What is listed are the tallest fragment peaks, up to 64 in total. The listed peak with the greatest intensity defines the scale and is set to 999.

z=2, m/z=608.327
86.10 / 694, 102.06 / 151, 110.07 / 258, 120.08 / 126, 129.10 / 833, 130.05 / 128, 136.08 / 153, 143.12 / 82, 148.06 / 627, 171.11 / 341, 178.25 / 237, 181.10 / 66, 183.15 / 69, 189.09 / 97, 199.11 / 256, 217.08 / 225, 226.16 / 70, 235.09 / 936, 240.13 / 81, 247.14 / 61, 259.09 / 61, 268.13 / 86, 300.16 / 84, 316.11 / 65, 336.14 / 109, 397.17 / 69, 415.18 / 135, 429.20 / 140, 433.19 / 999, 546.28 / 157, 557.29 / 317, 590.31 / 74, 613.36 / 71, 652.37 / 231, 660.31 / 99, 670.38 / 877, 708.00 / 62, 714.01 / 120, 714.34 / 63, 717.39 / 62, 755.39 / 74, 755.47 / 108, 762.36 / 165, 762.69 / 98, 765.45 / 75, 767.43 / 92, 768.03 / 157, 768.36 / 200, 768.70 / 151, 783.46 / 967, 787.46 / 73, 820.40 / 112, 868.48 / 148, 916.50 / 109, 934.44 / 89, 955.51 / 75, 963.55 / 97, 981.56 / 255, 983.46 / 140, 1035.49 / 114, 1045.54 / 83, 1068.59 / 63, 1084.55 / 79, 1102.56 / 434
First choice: IGEEKILPTSE, near certain
Molecular formula: C53H90N12O20 | Intensity explained: 68% | Cleavages seen: 10 of 10 | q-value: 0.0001 | Protein: Protein SON (SON, P18583) | Order taken from the database: none
Fragment assignments:
m/z 433.19: y4
m/z 783.46: b7
m/z 235.09: y2
m/z 670.38: b6
m/z 86.10: imm L/I
m/z 148.06: y1
m/z 1102.56: y10
m/z 171.11: b2
m/z 557.29: b5
m/z 199.11: PT internal
m/z 981.56: b9
m/z 652.37: b6-H2O
m/z 217.08: y2-H2O
m/z 546.28: y5
m/z 102.06: imm E
m/z 429.20: b4
m/z 415.18: y4-H2O
m/z 130.05: y1-H2O
m/z 336.14: y3
m/z 916.50: y8
m/z 755.47: a7
m/z 189.09: TS internal
m/z 963.55: b9-H2O
m/z 300.16: b3
m/z 1045.54: y9
m/z 143.12: a2
m/z 1084.55: y10-H2O
m/z 765.45: b7-H2O
m/z 787.46: y7
m/z 181.10: PT-H2O internal
m/z 316.11: GEE internal
m/z 1068.59: b10
m/z 259.09: EE internal

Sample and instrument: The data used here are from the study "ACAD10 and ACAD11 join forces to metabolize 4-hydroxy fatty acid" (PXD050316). Species of origin: Homo sapiens. Sample conditions: material: cell lysate affinity pull-down; extract: anti-HA pull-down. Protease: Glu-C. Instrument: Orbitrap Fusion Lumos, HCD.